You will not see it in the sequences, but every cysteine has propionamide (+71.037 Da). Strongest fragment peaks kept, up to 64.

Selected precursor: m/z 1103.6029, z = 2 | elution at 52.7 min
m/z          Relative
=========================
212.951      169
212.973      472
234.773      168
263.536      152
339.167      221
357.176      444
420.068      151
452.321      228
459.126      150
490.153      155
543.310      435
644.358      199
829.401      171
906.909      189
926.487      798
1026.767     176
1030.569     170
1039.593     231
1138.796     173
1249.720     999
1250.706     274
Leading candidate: EVQITEEKPLLPGQTPEVAK
How sure: probable, 90%
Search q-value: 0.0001
Protein: Protein NDRG2 (NDRG2, Q3ZBA8)
Location: 6-25
Protein's organism: Bos taurus
Order not shown by the fragments: E1-Q3, I4-E7, P9-L10, P12-Q14, P16-A19
Assigned peaks: 339.167 (b3-H2O+), 357.176 (b3+), 452.321 (internal-KPLL), 543.310 (y5+), 644.358 (y6+), 829.401 (b7+), 926.487 (y9+), 1030.569 (b19++), 1039.593 (y10+), 1249.720 (y12+)

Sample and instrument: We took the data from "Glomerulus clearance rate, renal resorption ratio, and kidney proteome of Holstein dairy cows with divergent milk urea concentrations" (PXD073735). Organism: Bos taurus. Digestion protease: trypsin. Acquisition instrument: Q Exactive HF.